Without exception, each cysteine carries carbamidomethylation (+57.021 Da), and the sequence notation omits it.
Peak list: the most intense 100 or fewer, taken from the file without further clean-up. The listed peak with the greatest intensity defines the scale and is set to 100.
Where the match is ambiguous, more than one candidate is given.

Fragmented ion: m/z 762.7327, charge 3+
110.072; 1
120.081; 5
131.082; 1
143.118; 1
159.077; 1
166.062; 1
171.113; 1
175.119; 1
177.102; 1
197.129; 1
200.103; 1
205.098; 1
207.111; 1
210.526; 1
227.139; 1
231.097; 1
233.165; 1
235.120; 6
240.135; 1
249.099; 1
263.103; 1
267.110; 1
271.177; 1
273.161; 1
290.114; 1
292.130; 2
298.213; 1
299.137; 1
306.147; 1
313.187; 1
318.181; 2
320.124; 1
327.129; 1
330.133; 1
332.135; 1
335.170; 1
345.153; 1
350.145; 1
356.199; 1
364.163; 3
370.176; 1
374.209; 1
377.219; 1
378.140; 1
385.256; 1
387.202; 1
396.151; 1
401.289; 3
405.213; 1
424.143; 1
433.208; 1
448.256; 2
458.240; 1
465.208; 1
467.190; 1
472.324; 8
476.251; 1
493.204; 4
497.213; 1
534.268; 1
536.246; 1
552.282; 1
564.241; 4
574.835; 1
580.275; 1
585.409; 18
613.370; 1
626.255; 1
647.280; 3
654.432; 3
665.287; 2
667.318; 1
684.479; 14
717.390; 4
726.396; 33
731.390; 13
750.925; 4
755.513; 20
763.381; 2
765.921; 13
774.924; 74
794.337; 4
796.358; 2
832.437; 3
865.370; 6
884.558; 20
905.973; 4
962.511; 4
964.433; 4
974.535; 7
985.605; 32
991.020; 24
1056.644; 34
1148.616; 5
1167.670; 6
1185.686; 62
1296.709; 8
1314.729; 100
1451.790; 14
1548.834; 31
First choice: ASFGLFDPHEEATEAVLALLR
Confidence: 99%
Mods: none | Formula: C104H160N26O32 | Error: +3.1 ppm | Intensity explained: 89% | Bonds covered: 18 of 20 | Source protein: p21-carboxy-terminal region-binding protein (BN1205_069240, B9Q8H2)
Annotated peaks: y1 at 175.119; y3 at 401.289; y4 at 472.324; y5 at 585.409; y6 at 684.479; y7 at 755.513; y8 at 884.558; y9 at 985.605; y10 at 1056.644; y11 at 1185.686; y12 at 1314.729; y13 at 1451.790; y13++ at 726.396; y14 at 1548.834; y14++ at 774.924; y15++ at 832.437; y16++ at 905.973; y17++ at 962.511; y18++ at 991.020; b2 at 159.077; b3 at 306.147; b5 at 476.251; y2-NH3 at 271.177; y11-H2O at 1167.670; y12-H2O at 1296.709; y13-H2O++ at 717.390; y14-H2O++ at 765.921; b4-H2O at 345.153; b5-H2O at 458.240; a2 at 131.082; a5 at 448.256; int GL-CO at 143.118; int GL at 171.113; int FG-CO at 177.102; int FG at 205.098; int TE at 231.097; int PH at 235.120; int HE-H2O at 249.099; int FD at 263.103; int HE at 267.110; int SFG at 292.130; int LAL at 298.213; int FGL at 318.181; int DPH at 350.145; int PHE at 364.163; int HEE-H2O at 378.140; int HEE at 396.151; int SFGL at 405.213; int GLFD at 433.208; int HEEA at 467.190; int PHEE at 493.204; int FDPH at 497.213; int PHEEA at 564.241; int PHEEAT at 665.287; immonium H at 110.072; immonium F at 120.081

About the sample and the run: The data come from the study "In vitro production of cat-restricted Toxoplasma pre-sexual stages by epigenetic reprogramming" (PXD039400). Species listed for the study: Homo sapiens and Toxoplasma gondii RH. The sample: strain: RH AP2XII-1 mAID / AP2XI-2 mAID; material: infected human foreskin fibroblast cells; genotype: AP2XII-1 and AP2XI-2 conditional double knockdown (auxin-inducible degron); treatment: indole-3-acetic acid (AP2 depletion); time: 48 h; medium: DMEM with 10% fetal bovine serum. The peptides result from digestion with trypsin. Spectra from Q Exactive HF.